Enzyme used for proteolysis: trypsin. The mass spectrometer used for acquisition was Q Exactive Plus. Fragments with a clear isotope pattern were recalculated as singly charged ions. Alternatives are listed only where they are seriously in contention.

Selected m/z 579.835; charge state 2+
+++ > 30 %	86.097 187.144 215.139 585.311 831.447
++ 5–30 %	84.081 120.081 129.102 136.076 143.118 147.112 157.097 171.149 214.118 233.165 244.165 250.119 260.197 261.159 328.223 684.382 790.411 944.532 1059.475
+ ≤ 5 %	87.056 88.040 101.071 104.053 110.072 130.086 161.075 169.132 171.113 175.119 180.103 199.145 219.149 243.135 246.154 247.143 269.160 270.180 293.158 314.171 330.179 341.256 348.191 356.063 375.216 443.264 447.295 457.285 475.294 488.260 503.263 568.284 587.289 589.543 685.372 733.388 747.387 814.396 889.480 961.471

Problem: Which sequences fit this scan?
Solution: TLIFVPGANAR
Estimated probability: 0.99

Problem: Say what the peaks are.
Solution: 86.097 L/I immonium | 87.056 N immonium | 120.081 F immonium | 175.119 y1 | 187.144 a2 | 215.139 b2 | 219.149 FV-CO internal | 233.165 IF-CO internal | 246.154 y2 | 247.143 FV internal | 261.159 IF internal | 293.158 y6^2 | 328.223 b3 | 447.295 a4 | 457.285 b4-H2O | 475.294 b4 | 488.260 y5 | 568.284 y6-NH3 | 585.311 y6 | 684.382 y7 | 831.447 y8 | 944.532 y9

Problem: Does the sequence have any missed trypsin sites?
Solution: Missed sites: 0.

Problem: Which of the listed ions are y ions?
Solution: y1, y2, y5, y6, y7, y8 and y9.

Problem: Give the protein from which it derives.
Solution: Putative citrate/ citryl-CoA lyase (citE, A0A060HMJ4), residues 5 to 15.